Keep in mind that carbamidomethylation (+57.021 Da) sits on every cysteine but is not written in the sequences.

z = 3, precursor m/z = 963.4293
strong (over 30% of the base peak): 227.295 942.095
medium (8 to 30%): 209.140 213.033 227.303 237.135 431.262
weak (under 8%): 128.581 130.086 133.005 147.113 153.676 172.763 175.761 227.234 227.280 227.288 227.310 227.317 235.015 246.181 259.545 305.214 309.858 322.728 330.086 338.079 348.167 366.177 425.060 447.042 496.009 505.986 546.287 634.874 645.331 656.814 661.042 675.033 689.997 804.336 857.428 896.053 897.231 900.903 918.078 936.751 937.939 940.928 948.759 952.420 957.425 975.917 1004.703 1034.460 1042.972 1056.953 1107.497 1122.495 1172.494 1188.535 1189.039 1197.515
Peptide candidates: {"HVEM(ox)YQWVETEESREYTEDGQVK": "90%"}
Modified residues: oxidation on M4
Formula: C124H182N32O46S
Error: +1.9 ppm
Bonds covered: 9 of 22
Protein: Transmembrane protein 43 (TMEM43, Q9BTV4)
Location: 118-140
Organism: Homo sapiens
Observed mass: 2887.266 Da
Residues the ladder does not order: H1-V2, Y5-Q6, W7-Y16, T17-E18, G20-Q21
Peak identities: 130.09 (y_1-NH3); 147.11 (y_1); 209.14 (a_2); 237.14 (b_2); 246.18 (y_2); 348.17 (b_3-H2O); 366.18 (b_3); 431.26 (y_4); 546.29 (y_5); 804.34 (b_6); 940.93 (y_16-H2O^2); 942.10 (precursor-CH4SO^3); 957.43 (precursor-H2O^3); 1034.46 (y_17-NH3^2); 1042.97 (y_17^2); 1056.95 (b_16^2); 1188.54 (y_19^2); 1189.04 (y_19^2 13C)

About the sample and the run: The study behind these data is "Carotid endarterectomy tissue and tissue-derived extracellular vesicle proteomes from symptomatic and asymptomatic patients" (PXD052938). The sample comes from Homo sapiens. The peptides result from digestion with trypsin. Setup: Orbitrap Exploris 480, HCD.